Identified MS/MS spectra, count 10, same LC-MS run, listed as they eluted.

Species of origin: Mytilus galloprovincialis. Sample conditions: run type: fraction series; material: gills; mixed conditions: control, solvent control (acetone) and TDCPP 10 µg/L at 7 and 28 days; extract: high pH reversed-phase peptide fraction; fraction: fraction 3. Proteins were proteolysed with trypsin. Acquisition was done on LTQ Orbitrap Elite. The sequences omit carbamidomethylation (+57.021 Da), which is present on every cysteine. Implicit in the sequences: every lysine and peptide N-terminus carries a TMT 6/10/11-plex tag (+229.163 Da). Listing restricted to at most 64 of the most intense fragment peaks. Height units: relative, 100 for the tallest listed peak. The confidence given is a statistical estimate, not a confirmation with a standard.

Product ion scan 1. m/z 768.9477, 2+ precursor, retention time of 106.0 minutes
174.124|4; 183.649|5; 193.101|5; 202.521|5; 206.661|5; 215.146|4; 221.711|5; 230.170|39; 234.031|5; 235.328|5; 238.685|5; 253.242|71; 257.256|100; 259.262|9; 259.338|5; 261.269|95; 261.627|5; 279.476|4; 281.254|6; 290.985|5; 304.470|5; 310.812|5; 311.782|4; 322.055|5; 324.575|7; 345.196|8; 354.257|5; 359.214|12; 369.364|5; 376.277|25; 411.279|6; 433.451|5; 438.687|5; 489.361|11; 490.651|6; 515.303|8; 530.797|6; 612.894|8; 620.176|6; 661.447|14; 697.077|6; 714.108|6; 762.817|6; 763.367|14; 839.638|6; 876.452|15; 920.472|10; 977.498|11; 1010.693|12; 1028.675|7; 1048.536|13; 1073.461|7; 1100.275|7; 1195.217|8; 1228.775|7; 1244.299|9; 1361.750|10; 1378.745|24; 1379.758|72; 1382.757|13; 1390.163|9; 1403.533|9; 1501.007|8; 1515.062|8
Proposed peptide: ESSTELTALK (strong, 90%)
Mods: only the fixed ones
Theoretical neutral mass: 1535.8812 Da
Error: -0.3 ppm
Matched intensity: 18%
From protein: UDP-glucose:glycoprotein glucosyltransferase (MGAL_10B055210, A0A8B6CDP2)
Location: 294-303
Protein's organism: Mytilus galloprovincialis
Peaks accounted for: tag ion 230.170 | b1 359.214 | y1 376.277 | y2 489.361 | y4 661.447 | b5 763.367 | b6 876.452 | b7 977.498 | b8 1048.536

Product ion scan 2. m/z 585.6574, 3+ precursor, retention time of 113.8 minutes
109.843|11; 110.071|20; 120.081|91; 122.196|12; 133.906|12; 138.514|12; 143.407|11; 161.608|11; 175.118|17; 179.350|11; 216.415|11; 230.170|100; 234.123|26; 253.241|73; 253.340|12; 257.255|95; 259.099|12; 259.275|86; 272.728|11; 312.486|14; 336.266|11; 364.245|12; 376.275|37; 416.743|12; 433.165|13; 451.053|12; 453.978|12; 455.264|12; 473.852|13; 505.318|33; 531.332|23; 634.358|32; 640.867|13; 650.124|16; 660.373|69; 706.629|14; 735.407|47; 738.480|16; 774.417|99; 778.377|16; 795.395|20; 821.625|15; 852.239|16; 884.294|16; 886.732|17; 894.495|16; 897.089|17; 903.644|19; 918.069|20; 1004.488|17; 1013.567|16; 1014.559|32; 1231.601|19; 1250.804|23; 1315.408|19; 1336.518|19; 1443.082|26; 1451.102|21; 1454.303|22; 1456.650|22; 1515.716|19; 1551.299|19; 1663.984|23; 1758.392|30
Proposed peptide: VTTENFVTEEK (very strong, 99%)
Mods: only the fixed ones
Theoretical neutral mass: 1753.9504 Da
Error: -0.0 ppm
Matched intensity: 32%
From protein: Aminopeptidase (MGAL_10B019629, A0A8B6D196)
Location: 879-889
Protein's organism: Mytilus galloprovincialis
Peaks accounted for: imm. F 120.081 | tag ion 230.170 | y1 376.275 | y2 505.318 | b3 531.332 | y3 634.358 | b4 660.373 | y4 735.407 | b5 774.417

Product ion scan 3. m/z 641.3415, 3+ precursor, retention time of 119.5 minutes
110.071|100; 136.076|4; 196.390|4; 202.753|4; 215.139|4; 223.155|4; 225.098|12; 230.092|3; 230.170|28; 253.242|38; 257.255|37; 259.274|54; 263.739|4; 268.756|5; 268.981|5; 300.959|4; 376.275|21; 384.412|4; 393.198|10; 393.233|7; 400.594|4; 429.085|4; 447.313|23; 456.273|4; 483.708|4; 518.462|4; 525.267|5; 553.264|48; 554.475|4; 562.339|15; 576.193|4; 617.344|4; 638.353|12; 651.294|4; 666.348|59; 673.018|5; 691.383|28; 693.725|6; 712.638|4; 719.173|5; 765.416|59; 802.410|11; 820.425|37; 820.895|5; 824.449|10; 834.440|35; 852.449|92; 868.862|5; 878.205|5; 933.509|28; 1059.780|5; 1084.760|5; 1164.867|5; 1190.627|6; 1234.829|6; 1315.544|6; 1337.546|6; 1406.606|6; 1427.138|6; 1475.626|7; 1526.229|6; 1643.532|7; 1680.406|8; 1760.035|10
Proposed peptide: YCIVSHLEEDAK (very strong, 99%)
Mods: only the fixed ones
Theoretical neutral mass: 1921.0021 Da
Error: +0.3 ppm
Matched intensity: 65%
From protein: Laminin, beta 1 (MGAL_10B068290, A0A8B6D042)
Location: 65-76
Protein's organism: Mytilus galloprovincialis
Peaks accounted for: imm. H 110.071 | imm. Y 136.076 | internal SH 225.098 | tag ion 230.170 | y1 376.275 | b1 393.233 | y2 447.313 | a2 525.267 | b2 553.264 | y3 562.339 | a3 638.353 | b3 666.348 | y4 691.383 | b4 765.416 | y5-18 802.410 | y5 820.425 | a5 824.449 | b5-18 834.440 | b5 852.449 | y6 933.509

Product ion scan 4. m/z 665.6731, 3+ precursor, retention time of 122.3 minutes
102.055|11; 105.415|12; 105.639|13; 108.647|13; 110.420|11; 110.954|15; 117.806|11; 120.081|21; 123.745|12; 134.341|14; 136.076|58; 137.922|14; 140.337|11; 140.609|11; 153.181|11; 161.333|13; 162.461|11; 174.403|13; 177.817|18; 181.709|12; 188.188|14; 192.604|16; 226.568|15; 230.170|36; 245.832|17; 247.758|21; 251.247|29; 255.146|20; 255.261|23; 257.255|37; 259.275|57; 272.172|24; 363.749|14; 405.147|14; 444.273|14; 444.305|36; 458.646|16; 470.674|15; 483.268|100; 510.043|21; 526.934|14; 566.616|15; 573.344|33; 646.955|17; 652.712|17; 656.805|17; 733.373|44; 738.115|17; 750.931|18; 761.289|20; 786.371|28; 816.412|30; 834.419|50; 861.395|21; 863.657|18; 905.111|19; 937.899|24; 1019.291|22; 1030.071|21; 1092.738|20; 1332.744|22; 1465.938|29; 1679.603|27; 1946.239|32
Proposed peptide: TLECTIYVSTDPNPR (very strong, 99%)
Mods: only the fixed ones
Theoretical neutral mass: 1993.9982 Da
Error: -0.4 ppm
Matched intensity: 33%
Peaks accounted for: imm. E 102.055 | imm. Y 136.076 | tag ion 230.170 | y2-17 255.146 | y2 272.172 | b2 444.305 | y4 483.268 | b3 573.344 | b4 733.373 | y7 786.371 | b5-18 816.412 | b5 834.419

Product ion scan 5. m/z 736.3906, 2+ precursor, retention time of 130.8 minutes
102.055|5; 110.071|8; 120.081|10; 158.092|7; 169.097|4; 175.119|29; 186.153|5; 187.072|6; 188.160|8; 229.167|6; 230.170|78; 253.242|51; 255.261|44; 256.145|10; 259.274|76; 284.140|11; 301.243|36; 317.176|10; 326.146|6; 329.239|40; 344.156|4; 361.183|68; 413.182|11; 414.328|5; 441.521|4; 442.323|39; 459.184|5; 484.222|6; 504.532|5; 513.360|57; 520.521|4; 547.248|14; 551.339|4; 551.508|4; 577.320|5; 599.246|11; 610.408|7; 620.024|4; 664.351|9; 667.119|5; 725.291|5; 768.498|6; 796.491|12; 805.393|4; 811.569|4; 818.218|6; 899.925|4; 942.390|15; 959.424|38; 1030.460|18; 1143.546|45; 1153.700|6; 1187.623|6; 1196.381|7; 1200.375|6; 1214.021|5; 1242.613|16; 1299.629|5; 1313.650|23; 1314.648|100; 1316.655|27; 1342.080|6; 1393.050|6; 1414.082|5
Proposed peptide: VLAPWEADGER (very strong, 99%)
Mods: only the fixed ones
Theoretical neutral mass: 1470.7670 Da
Error: -0.2 ppm
Matched intensity: 54%
From protein: VWFA domain-containing protein (MGAL_10B079265, A0A8B6FVB6)
Location: 381-391
Protein's organism: Mytilus galloprovincialis
Peaks accounted for: imm. E 102.055 | y1-17 158.092 | internal AP 169.097 | y1 175.119 | internal AD 187.072 | tag ion 230.170 | internal PW-28 256.145 | internal PW 284.140 | a1 301.243 | b1 329.239 | y3-17 344.156 | y3 361.183 | internal PWE 413.182 | a2 414.328 | b2 442.323 | y4-17 459.184 | internal APWE 484.222 | b3 513.360 | y5 547.248 | internal PWEAD 599.246 | b4 610.408 | a5 768.498 | b5 796.491 | y8-17 942.390 | y8 959.424 | y9 1030.460 | y10 1143.546

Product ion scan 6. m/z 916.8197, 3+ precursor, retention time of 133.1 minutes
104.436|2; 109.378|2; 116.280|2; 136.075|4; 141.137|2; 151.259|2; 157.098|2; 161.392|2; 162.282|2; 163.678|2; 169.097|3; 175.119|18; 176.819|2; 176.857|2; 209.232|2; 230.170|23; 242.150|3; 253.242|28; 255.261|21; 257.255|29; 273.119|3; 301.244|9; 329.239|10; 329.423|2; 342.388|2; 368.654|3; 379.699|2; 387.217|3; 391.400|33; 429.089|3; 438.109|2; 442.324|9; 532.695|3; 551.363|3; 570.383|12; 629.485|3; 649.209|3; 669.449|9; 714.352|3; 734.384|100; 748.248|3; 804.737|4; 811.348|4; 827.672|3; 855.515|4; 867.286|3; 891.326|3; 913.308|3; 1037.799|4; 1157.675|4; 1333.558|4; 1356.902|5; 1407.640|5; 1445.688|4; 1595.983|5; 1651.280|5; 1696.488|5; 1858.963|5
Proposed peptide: VLQVGEKEVENSEDPAYIDR (strong, 90%)
Mods: only the fixed ones
Theoretical neutral mass: 2747.4383 Da
Error: -0.4 ppm
Matched intensity: 48%
Peaks accounted for: imm. Y 136.075 | internal VG 157.098 | internal PA 169.097 | y1 175.119 | tag ion 230.170 | internal LQ 242.150 | y2-17 273.119 | a1 301.244 | b1 329.239 | b2 442.324 | b3 570.383 | b4 669.449 | y6 734.384 | b6 855.515 | y12 1407.640

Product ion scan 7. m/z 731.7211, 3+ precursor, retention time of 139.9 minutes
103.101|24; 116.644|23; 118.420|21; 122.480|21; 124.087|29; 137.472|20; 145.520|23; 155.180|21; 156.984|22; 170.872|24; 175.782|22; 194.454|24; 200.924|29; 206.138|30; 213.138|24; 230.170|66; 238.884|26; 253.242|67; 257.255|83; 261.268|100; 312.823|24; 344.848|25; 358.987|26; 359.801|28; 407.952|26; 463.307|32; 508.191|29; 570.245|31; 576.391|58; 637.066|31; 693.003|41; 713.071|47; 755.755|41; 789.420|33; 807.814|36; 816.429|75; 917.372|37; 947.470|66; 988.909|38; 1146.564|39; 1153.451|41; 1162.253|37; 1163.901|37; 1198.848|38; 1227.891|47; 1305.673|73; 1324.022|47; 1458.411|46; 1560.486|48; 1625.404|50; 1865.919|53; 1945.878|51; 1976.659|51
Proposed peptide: TLQDEMAQQDDIISK (strong, 90%)
Mods: only the fixed ones
Theoretical neutral mass: 2192.1400 Da
Error: +0.6 ppm
Matched intensity: 16%
Peaks accounted for: tag ion 230.170 | y2 463.307 | y3 576.391 | b5 816.429 | b6 947.470 | b8 1146.564

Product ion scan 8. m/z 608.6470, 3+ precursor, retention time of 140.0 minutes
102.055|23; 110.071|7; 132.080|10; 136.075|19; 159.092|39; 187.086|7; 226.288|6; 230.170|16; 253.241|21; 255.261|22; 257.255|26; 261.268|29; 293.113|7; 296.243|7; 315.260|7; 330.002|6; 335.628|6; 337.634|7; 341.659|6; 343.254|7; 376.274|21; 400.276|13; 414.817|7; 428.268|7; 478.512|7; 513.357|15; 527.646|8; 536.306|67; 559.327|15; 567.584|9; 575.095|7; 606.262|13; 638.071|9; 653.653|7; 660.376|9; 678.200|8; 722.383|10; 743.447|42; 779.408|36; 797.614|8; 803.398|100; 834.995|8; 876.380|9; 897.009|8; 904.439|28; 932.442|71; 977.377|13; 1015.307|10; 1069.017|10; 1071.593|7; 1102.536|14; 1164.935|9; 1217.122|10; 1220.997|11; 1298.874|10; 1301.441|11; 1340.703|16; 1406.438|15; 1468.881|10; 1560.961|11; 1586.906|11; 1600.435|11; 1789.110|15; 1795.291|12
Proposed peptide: LSEEDELGWCK (very strong, 99%)
Mods: only the fixed ones
Theoretical neutral mass: 1822.9177 Da
Error: +0.8 ppm
Matched intensity: 44%
From protein: Protein kinase C and casein kinase substrate in neurons protein (MGAL_10B024475, A0A8B6CA66)
Location: 549-559
Protein's organism: Mytilus galloprovincialis
Peaks accounted for: imm. E 102.055 | imm. W 159.092 | tag ion 230.170 | a1 315.260 | b1 343.254 | y1 376.274 | y2 536.306 | b3 559.327 | y3 722.383 | y4 779.408 | b5 803.398 | a6 904.439 | b6 932.442 | b8 1102.536

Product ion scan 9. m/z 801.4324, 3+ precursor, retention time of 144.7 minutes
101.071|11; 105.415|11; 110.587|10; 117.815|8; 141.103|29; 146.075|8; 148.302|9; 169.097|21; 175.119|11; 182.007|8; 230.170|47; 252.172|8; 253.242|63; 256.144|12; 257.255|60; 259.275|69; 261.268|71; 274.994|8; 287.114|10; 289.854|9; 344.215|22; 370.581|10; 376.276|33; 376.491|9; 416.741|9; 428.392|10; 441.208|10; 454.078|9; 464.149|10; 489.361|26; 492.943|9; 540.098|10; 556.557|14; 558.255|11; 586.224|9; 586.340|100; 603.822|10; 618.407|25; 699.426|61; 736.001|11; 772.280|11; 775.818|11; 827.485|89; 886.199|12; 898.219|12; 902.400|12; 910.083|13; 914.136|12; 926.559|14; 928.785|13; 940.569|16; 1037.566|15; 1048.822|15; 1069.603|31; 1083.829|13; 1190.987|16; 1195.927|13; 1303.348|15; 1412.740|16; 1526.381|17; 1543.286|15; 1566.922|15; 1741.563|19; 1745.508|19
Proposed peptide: NLEIQLENTGAENEELK (very strong, 99%)
Mods: only the fixed ones
Theoretical neutral mass: 2401.2742 Da
Error: +0.5 ppm
Matched intensity: 35%
From protein: Rootletin (MGAL_10B030738, A0A8B6DTX0)
Location: 1425-1441
Protein's organism: Mytilus galloprovincialis
Peaks accounted for: imm. Q 101.071 | tag ion 230.170 | b1 344.215 | y1 376.276 | y2 489.361 | b3 586.340 | y3 618.407 | b4 699.426 | b5 827.485 | b6 940.569 | b7 1069.603

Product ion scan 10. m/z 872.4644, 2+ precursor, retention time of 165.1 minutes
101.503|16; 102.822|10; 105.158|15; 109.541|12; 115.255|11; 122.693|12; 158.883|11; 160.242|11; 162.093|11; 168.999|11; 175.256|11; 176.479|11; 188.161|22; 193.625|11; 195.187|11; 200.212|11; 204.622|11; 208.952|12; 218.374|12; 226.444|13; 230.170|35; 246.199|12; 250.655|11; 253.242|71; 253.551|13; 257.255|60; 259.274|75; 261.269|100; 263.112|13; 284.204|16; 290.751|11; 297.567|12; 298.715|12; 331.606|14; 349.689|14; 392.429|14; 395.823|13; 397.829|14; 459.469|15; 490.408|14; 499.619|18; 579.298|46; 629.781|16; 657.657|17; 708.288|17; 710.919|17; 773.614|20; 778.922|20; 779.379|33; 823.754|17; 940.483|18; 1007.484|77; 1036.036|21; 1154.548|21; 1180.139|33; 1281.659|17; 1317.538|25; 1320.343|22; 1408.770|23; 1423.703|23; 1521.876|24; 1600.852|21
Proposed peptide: FSDEAIDFVDK (strong, 90%)
Mods: only the fixed ones
Theoretical neutral mass: 1742.9133 Da
Error: +0.6 ppm
Matched intensity: 16%
From protein: mitogen-activated protein kinase kinase (MGAL_10B007939, A0A8B6CWY2)
Location: 356-366
Protein's organism: Mytilus galloprovincialis
Peaks accounted for: tag ion 230.170 | b3 579.298 | b5 779.379 | b7 1007.484 | b8 1154.548